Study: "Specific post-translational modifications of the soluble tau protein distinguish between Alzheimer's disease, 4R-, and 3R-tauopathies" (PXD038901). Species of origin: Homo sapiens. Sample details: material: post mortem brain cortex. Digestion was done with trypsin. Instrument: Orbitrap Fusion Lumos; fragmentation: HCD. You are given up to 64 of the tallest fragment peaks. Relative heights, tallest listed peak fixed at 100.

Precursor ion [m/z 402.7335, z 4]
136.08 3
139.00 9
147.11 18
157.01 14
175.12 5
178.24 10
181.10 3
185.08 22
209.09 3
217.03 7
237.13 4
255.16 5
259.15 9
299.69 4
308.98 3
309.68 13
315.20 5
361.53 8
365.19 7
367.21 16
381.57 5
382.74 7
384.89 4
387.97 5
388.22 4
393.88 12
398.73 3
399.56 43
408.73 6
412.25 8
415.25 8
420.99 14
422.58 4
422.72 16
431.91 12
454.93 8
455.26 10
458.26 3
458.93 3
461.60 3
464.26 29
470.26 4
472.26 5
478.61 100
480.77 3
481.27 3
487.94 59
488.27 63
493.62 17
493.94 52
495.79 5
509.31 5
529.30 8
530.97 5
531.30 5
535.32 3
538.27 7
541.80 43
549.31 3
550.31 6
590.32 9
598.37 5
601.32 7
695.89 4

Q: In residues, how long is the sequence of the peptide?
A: Residues: 14.

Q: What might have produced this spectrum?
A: [Gln->pyro-Glu]-QPRPRPEVRPPPAK
Conf.: 99%

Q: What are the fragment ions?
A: 147.11 [y1] | 315.20 [y3] | 412.25 [y4] | 509.31 [y5] | 255.16 [y5^2] | 382.74 [y7^2] | 495.79 [y9^2] | 415.25 [y11^3] | 209.09 [b2] | 365.19 [b3] | 309.68 [b5^2] | 422.72 [b7^2] | 472.26 [b8^2] | 550.31 [b9^2] | 367.21 [b9^3] | 399.56 [b10^3] | 431.91 [b11^3] | 695.89 [b12^2] | 464.26 [b12^3] | 487.94 [b13^3] | 601.32 [b5-17] | 541.80 [b9-17^2] | 590.32 [b10-17^2] | 181.10 [a2] | 488.27 [b13^3 M+1]

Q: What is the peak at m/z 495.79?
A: m/z 495.79 is labelled y9^2, which refers to the last 9 residues (PEVRPPPAK), charge 2+.

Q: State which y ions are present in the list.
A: y1, y3, y4, y5, y7, y9 and y11.